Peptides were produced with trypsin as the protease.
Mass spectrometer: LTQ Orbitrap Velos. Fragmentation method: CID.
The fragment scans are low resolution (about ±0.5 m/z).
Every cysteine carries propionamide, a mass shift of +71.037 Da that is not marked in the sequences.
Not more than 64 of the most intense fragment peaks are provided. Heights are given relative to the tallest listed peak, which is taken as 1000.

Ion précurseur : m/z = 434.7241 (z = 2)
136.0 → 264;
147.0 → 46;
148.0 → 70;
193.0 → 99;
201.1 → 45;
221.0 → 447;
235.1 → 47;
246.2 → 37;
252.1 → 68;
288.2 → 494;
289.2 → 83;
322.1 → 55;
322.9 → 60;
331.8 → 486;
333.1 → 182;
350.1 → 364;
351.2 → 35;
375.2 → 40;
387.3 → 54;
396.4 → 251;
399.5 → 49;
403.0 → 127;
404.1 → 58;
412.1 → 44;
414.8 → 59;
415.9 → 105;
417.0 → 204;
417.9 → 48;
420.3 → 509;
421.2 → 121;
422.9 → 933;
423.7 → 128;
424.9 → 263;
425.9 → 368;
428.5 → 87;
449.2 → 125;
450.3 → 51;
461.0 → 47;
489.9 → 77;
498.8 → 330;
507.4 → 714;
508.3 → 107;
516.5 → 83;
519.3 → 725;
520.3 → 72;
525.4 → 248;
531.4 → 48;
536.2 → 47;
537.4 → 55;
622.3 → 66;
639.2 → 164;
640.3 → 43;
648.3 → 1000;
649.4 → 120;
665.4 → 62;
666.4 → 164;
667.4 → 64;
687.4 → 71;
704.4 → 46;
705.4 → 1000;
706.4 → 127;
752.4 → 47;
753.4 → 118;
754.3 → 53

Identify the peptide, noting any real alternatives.
YADVSSVK
Probability correct: 0.99

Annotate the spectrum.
{"y1": 147.0, "b2": 235.1, "y2": 246.2, "a3": 322.1, "y3 or b3-17": 333.1, "b3": 350.1, "b3 isotope": 351.2, "y4": 420.3, "y4 isotope": 421.2, "prec-18(2+)": 425.9, "b4": 449.2, "b4 isotope": 450.3, "y5": 519.3, "y5 isotope": 520.3, "b5": 536.2, "y7-18": 687.4, "y7": 705.4, "y7 isotope": 706.4}

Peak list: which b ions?
b2, b3, b4 and b5.

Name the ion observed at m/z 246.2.
m/z 246.2: y2, the last 2 residues (VK), charge 1+.

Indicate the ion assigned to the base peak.
The peak at m/z 705.4 is y7: the last 7 residues (ADVSSVK), charge 1+.

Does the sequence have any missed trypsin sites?
No.